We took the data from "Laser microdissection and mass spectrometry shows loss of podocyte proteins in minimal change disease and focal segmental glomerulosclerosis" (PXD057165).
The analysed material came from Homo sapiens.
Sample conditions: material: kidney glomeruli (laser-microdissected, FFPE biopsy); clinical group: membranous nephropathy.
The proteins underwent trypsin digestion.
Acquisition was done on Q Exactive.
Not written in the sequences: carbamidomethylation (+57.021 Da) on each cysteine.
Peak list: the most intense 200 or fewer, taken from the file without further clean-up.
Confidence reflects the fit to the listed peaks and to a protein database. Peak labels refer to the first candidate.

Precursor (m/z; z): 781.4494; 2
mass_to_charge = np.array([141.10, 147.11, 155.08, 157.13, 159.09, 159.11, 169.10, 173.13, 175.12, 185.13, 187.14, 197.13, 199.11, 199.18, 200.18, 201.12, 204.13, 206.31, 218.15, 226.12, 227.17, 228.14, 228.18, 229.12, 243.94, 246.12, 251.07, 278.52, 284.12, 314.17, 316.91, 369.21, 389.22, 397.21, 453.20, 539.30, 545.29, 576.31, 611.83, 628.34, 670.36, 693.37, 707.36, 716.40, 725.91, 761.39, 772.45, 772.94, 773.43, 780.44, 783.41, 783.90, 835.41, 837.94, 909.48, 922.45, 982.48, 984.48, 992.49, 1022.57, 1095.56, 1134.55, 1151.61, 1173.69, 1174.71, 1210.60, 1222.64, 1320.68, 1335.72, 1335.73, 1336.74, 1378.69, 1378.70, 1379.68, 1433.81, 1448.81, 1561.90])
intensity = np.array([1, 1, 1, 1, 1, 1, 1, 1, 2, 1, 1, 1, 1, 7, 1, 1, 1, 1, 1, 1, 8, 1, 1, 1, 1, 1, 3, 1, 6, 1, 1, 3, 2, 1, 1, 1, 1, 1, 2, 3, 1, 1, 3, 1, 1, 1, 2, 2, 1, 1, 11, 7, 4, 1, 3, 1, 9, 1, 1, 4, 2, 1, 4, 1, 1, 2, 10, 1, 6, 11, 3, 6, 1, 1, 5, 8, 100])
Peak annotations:
y1: 147.11
a2: 199.18
a2 M+1: 200.18
y2: 204.13
b2: 227.17
b2 M+1: 228.18
internal LAE: 314.17
y4: 389.22
y10²⁺: 576.31
y11²⁺: 611.83
y13-NH3²⁺: 716.40
parent-H2O²⁺: 772.45
parent-NH3²⁺: 772.94
parent-NH3²⁺ M+1: 773.43
y8: 909.48
y9: 1022.57
y10: 1151.61
b10: 1173.69
y11: 1222.64
y12: 1335.72
y13: 1448.81
parent: 1561.90
Peptide: ILLAELEQLKGQGK with a sodium ion in place of a proton (+21.982 Da) (unlocalised)
Certainty: very likely
Species: Homo sapiens